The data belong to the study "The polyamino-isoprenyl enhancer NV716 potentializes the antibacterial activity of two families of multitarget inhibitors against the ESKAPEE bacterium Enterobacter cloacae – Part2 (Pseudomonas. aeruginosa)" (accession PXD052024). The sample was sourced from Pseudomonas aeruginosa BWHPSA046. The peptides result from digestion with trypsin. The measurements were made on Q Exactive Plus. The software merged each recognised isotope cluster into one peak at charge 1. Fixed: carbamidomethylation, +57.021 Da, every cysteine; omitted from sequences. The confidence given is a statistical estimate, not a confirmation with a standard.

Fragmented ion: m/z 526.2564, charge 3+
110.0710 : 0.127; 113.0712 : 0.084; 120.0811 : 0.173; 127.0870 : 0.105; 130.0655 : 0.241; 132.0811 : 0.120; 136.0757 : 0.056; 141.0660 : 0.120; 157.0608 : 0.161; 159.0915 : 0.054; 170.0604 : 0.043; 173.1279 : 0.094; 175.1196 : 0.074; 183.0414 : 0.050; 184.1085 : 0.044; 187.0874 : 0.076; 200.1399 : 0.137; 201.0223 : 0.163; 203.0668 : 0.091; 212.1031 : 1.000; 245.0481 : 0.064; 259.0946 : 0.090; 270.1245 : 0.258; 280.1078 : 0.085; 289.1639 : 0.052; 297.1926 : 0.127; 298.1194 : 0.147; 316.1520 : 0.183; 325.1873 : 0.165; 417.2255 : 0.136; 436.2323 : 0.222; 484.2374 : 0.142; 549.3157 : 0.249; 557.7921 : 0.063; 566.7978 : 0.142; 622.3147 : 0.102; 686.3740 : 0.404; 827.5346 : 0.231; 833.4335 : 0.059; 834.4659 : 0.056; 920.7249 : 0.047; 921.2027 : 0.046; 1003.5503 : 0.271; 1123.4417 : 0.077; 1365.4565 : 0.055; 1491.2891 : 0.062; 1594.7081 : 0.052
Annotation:
immonium H	110.0710
immonium F	120.0811
immonium W	159.0915
y1	175.1196
y2	289.1639
b2-H2O	298.1194
y6 2+	417.2255
y3	436.2323
y4	549.3157
y9-H2O 2+	557.7921
y9 2+	566.7978
y10-H2O 2+	622.3147
y5	686.3740
y8	1003.5503
Assignment: EWEEGLFHLFNR
Chance of being right: 0.99
Modifications: none
Error: +0.2 ppm
Share of listed intensity explained: 34%
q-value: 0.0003
Measured neutral mass: 1575.747 Da